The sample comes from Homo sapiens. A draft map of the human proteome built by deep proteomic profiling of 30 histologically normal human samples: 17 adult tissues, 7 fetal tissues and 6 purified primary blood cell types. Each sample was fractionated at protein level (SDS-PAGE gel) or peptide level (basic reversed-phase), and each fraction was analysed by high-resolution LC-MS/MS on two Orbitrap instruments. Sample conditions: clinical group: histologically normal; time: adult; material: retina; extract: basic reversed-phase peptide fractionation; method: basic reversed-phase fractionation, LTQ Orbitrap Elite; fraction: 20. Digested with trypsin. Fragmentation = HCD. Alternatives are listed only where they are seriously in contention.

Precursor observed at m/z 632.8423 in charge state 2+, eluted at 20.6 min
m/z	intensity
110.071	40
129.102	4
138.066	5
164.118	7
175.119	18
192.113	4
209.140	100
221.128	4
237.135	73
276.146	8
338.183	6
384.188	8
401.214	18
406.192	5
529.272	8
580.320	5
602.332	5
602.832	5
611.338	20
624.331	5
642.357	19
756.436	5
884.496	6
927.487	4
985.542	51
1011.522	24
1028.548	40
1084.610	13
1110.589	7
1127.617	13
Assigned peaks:
mz,ion
110.071,imm. H
175.119,y1
209.140,a2
237.135,b2
338.183,b3
384.188,y3-NH3
401.214,y3
529.272,y4
624.331,precursor-NH3²⁺
642.357,y5
1011.522,y8-NH3
1028.548,y8
1110.589,y9-NH3
1127.617,y9
Proposed peptides:
* HVTQ[+0.9840]RLQPER (98%)
PTMs: deamidation on Q4 | Source protein: Apoptotic chromatin condensation inducer in the nucleus (ACIN1, Q9UKV3) | Protein positions: 718-727 | Organism: Homo sapiens | Residues the ladder does not order: Q4-R5, P8-E9